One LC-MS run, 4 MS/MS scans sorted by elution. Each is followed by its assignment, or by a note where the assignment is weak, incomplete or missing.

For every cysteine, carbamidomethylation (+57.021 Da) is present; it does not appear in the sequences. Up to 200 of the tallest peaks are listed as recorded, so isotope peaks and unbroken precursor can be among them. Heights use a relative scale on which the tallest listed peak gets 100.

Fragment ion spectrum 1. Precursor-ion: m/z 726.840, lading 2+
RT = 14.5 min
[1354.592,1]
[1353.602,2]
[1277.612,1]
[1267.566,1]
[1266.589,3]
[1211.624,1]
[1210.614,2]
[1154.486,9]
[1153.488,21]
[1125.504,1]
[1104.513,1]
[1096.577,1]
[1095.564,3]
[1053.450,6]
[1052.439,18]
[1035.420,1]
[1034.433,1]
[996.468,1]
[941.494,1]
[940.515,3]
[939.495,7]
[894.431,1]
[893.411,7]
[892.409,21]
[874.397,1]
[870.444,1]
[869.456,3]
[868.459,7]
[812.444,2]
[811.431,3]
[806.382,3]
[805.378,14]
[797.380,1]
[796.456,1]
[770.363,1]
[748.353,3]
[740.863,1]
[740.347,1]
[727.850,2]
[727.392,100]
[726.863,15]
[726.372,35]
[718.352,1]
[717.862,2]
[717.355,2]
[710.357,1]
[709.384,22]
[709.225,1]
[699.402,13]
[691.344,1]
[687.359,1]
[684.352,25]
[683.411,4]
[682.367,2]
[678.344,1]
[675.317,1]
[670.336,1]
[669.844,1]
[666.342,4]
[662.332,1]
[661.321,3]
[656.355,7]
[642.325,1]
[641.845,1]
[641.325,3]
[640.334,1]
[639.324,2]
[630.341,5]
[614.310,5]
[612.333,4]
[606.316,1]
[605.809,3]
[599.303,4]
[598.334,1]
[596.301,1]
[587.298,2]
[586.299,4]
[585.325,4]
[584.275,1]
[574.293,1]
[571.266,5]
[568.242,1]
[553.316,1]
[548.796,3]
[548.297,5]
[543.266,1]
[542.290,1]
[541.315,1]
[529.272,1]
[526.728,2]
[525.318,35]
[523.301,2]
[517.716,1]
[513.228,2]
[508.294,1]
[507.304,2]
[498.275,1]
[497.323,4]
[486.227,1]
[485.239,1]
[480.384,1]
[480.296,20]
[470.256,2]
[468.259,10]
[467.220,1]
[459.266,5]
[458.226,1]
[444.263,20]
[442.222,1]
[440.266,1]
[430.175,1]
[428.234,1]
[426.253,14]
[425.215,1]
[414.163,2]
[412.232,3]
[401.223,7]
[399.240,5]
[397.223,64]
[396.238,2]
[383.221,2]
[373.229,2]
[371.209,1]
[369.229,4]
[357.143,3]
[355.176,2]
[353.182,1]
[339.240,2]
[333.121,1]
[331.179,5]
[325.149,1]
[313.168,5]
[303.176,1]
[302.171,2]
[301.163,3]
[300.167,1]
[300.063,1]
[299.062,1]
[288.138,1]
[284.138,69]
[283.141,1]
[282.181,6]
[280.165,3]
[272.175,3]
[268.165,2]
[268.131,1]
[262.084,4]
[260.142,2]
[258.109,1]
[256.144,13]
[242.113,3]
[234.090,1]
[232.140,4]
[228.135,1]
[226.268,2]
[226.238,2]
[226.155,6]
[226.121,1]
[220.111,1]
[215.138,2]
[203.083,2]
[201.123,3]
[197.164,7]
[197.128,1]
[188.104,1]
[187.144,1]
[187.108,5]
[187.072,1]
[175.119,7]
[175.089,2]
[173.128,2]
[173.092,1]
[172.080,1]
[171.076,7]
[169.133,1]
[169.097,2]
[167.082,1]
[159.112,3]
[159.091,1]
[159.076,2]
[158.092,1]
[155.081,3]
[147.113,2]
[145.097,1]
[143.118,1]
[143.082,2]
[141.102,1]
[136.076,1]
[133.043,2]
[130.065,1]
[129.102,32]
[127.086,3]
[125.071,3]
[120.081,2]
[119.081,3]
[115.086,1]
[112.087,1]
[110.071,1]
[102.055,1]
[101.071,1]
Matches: {"VSITCSGSS[+27.9949]SNIGR": "low", "VSITCSGSSS[+27.9949]NIGR": "low"}
Positional isomers that this scan does not fully resolve.
Ion assignments (top candidate): [(892.409, "y9+"), (1153.488, "y11+"), (1052.439, "y10+"), (805.378, "y8+"), (1154.486, "y11+ isotope"), (893.411, "y9+ isotope"), (175.119, "y1+"), (1053.450, "y10+ isotope"), (282.181, "b3-H2O+"), (187.108, "b2+"), (459.266, "y4+"), (232.140, "y2+"), (748.353, "y7+"), (661.321, "y6+"), (806.382, "y8+ isotope"), (159.112, "a2+"), (1353.602, "y13+"), (526.728, "y10++"), (133.043, "Imm-C(cam)"), (169.097, "b2-H2O+"), (1035.420, "y10-NH3+"), (529.272, "y5-NH3+"), (112.087, "Imm-R-NH3"), (158.092, "y1-NH3+"), (568.242, "y11-H2O++"), (874.397, "y9-H2O+"), (1034.433, "y10-H2O+"), (517.716, "y10-H2O++")]

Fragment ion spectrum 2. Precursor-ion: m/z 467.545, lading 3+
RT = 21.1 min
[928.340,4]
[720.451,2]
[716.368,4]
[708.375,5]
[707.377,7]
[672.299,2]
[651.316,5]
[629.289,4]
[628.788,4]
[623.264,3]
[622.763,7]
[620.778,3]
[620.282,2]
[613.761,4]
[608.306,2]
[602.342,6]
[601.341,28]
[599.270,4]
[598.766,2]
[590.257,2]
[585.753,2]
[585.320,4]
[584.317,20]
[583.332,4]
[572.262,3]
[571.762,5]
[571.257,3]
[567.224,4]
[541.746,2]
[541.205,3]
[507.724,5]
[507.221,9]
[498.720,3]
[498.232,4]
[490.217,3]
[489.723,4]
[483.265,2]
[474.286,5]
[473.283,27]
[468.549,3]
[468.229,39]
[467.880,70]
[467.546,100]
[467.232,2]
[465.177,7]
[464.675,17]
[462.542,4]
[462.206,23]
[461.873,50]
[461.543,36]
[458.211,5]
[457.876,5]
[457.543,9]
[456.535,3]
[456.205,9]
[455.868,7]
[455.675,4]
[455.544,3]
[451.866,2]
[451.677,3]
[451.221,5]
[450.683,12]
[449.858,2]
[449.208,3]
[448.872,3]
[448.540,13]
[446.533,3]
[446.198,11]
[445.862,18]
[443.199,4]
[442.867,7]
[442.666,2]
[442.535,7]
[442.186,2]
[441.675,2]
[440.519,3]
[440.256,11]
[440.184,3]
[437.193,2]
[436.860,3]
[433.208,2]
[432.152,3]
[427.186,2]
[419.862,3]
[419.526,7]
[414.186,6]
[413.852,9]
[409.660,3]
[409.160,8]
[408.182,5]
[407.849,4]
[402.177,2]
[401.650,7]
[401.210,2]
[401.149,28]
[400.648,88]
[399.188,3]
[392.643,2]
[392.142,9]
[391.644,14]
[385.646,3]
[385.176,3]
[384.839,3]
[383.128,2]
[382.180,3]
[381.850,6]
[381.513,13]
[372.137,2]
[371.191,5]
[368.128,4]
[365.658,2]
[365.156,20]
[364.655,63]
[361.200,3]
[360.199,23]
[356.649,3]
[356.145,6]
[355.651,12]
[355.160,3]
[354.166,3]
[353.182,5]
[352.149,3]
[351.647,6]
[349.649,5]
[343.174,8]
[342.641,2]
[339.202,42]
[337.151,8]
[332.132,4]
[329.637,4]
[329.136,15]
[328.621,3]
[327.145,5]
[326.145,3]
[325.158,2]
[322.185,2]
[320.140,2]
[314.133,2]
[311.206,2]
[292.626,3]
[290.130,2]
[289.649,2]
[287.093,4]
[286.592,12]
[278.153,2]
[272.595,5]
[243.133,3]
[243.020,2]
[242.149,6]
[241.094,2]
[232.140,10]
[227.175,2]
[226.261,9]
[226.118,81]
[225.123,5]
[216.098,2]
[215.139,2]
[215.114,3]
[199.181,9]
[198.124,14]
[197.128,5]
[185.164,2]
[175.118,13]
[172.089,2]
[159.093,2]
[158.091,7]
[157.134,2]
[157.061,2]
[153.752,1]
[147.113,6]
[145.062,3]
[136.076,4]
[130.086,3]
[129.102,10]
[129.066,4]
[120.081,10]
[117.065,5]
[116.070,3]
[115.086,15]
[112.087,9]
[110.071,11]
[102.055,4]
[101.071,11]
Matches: {"GSNFQLDQLQGR with a calcium ion in place of two protons (+37.947 Da); the site is not settled": "fairly high"}
Ion assignments: [(467.546, "parent+++"), (467.880, "parent+++ isotope"), (461.873, "parent-NH3+++"), (461.543, "parent-H2O+++"), (601.341, "y5+"), (473.283, "y4+"), (462.206, "parent-NH3+++ isotope"), (360.199, "y3+"), (584.317, "y5-NH3+"), (381.513, "y9+++"), (175.118, "y1+"), (448.540, "y11+++"), (101.071, "Imm-Q"), (232.140, "y2+"), (120.081, "Imm-F"), (112.087, "Imm-R-NH3"), (343.174, "y3-NH3+"), (158.091, "y1-NH3+"), (419.526, "y10+++"), (602.342, "y5+ isotope"), (381.850, "y9+++ isotope"), (117.065, "a2+"), (474.286, "y4+ isotope"), (571.762, "y9++"), (628.788, "y10++"), (585.320, "y5-NH3+ isotope"), (462.542, "parent-NH3+++ 2nd isotope"), (629.289, "y10++ isotope"), (498.232, "y8++"), (489.723, "y8-NH3++"), (928.340, "b8+"), (448.872, "y11+++ isotope"), (361.200, "y3+ isotope"), (215.114, "y2-NH3+"), (145.062, "b2+"), (382.180, "y9+++ 2nd isotope"), (419.862, "y10+++ isotope"), (572.262, "y9++ isotope"), (449.208, "y11+++ 2nd isotope"), (172.089, "y3-NH3++"), (672.299, "y11++"), (159.093, "y1-NH3+ isotope"), (241.094, "b3-H2O+")]

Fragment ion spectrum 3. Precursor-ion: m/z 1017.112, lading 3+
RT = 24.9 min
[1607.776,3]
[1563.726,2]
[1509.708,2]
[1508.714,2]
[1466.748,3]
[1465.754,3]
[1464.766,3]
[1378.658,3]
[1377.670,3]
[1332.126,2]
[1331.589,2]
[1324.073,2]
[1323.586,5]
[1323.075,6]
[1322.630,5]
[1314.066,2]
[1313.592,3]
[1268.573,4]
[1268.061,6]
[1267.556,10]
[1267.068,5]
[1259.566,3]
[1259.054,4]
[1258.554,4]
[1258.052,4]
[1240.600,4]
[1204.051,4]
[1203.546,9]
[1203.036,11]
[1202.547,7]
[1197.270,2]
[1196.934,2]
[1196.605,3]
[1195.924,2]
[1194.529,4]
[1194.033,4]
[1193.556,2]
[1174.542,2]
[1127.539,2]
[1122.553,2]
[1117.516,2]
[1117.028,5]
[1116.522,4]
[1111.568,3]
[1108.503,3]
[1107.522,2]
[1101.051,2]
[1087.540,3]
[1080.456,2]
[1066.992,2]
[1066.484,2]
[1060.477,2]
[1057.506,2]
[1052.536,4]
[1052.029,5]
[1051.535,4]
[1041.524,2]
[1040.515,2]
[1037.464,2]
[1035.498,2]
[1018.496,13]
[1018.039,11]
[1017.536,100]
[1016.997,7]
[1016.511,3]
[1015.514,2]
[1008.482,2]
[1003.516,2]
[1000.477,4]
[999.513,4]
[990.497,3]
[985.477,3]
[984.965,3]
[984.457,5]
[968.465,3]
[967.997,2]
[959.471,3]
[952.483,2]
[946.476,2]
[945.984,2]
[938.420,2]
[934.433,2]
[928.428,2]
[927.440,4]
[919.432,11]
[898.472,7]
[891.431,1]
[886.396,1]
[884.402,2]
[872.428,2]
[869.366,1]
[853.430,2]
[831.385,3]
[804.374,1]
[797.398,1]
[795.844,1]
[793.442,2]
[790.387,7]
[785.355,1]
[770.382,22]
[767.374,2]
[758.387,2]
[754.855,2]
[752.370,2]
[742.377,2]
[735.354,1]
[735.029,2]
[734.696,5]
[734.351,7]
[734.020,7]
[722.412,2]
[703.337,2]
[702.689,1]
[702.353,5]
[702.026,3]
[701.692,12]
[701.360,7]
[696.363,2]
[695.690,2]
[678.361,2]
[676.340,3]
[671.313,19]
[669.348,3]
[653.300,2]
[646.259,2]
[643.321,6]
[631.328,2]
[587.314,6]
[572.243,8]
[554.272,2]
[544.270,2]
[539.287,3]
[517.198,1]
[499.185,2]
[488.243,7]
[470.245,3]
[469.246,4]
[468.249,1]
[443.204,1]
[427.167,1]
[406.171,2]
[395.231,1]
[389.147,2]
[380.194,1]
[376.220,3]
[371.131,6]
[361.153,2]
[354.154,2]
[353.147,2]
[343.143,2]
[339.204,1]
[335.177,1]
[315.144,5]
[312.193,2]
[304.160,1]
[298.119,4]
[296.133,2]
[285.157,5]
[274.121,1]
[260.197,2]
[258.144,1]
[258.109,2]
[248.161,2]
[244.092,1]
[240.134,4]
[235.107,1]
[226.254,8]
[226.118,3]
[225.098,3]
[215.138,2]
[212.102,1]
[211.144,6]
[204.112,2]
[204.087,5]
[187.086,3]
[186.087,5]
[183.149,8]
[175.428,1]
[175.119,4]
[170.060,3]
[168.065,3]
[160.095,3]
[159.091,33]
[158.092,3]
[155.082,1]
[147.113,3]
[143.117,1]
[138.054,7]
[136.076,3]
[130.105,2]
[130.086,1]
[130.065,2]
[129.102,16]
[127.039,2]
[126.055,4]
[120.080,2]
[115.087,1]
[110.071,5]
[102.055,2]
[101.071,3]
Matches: {"N[+0.9840]SWQEGDTYTCVVMHEALHNHYTQK": "fairly high"}
Cleavages seen: 16 of 24
Ion assignments: [(159.091, "Imm-W"), (129.102, "y1-H2O+"), (790.387, "y6+"), (1202.547, "y20++"), (371.131, "b3-H2O+"), (1267.068, "y21++"), (984.457, "y16++"), (1117.028, "y18++ isotope"), (110.071, "Imm-H"), (1194.529, "y20-NH3++ isotope"), (927.440, "y7+"), (1258.554, "y21-H2O++ isotope"), (1258.052, "y21-H2O++"), (1116.522, "y18++"), (1240.600, "y10+"), (1259.054, "y21-H2O++ 2nd isotope"), (1194.033, "y20-NH3++"), (101.071, "Imm-Q"), (1259.566, "y21-H2O++ 3rd isotope"), (984.965, "y16++ isotope"), (1377.670, "y11+"), (539.287, "y4+"), (160.095, "Imm-W isotope"), (676.340, "y5+"), (136.076, "Imm-Y"), (1607.776, "y13+"), (1111.568, "y9+"), (147.113, "y1+"), (376.220, "y3+"), (1508.714, "y12+"), (389.147, "b3+"), (1193.556, "y20-H2O++"), (1509.708, "y12+ isotope"), (1107.522, "y18-H2O++"), (754.855, "y12++"), (130.105, "y1-H2O+ isotope"), (102.055, "Imm-E"), (361.153, "a3+"), (517.198, "b4+"), (130.086, "y1-NH3+"), (258.144, "y2-NH3+")]

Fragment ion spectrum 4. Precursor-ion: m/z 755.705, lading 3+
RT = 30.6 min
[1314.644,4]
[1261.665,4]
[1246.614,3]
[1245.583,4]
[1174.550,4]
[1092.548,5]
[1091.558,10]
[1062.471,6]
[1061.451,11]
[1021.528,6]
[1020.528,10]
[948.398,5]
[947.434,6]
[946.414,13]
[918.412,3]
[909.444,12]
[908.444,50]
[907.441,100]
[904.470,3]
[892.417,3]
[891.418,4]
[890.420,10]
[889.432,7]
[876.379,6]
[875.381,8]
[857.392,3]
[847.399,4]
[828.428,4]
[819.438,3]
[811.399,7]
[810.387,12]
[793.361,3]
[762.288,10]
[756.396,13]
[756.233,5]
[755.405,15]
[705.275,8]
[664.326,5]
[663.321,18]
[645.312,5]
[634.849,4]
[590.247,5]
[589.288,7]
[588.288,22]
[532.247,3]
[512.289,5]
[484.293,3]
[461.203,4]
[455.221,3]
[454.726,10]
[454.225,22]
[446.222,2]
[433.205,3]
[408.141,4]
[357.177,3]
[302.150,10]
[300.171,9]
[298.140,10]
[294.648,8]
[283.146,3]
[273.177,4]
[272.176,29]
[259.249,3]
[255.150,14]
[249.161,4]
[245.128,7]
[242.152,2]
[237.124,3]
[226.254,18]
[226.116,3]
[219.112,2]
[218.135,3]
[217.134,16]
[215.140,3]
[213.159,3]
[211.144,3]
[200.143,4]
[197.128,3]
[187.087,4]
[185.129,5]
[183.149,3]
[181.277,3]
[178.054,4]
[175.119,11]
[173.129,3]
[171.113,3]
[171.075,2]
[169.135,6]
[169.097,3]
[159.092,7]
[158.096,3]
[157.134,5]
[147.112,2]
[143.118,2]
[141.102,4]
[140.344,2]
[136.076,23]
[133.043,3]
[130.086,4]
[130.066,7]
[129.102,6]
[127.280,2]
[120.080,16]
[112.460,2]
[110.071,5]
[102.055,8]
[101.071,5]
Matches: {"WLPAEYEDGLALPFGW[+15.9949]TQR": "medium"}
Ion assignments: [(907.441, "y7+"), (908.444, "y7+ isotope"), (272.176, "a2+"), (136.076, "Imm-Y"), (588.288, "y4-H2O+"), (454.225, "y7++"), (663.321, "y5+"), (217.134, "int PF-CO"), (120.080, "Imm-F"), (810.387, "y6+"), (909.444, "y7+ 2nd isotope"), (1061.451, "b9+"), (175.119, "y1+"), (302.150, "int PFG"), (1020.528, "y8+"), (890.420, "y7-NH3+"), (1091.558, "y9+"), (298.140, "int PAE"), (454.726, "y7++ isotope"), (300.171, "b2+"), (294.648, "y4-H2O++"), (705.275, "int PAEYED"), (102.055, "Imm-E"), (159.092, "Imm-W"), (245.128, "int PF"), (889.432, "y7-H2O+"), (589.288, "y4-H2O+ isotope"), (1021.528, "y8+ isotope"), (664.326, "y5+ isotope"), (101.071, "Imm-Q"), (590.247, "int PAEYE"), (157.134, "int LA-CO"), (645.312, "y5-H2O+"), (185.129, "int LA"), (891.418, "y7-NH3+ isotope"), (461.203, "int PAEY"), (1174.550, "b10+"), (1261.665, "y11+"), (141.102, "int PA-CO"), (1245.583, "b11+"), (273.177, "a2+ isotope"), (408.141, "int YED"), (169.097, "int PA"), (171.113, "int GL"), (892.417, "y7-NH3+ 2nd isotope"), (183.149, "int LP-CO"), (357.177, "int DGLA"), (793.361, "y6-NH3+"), (211.144, "int LP"), (218.135, "int PF-CO isotope"), (143.118, "int GL-CO"), (242.152, "int GLA")]

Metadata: Protease for the digest: trypsin. The experiment used Orbitrap Exploris 480 as its mass spectrometer.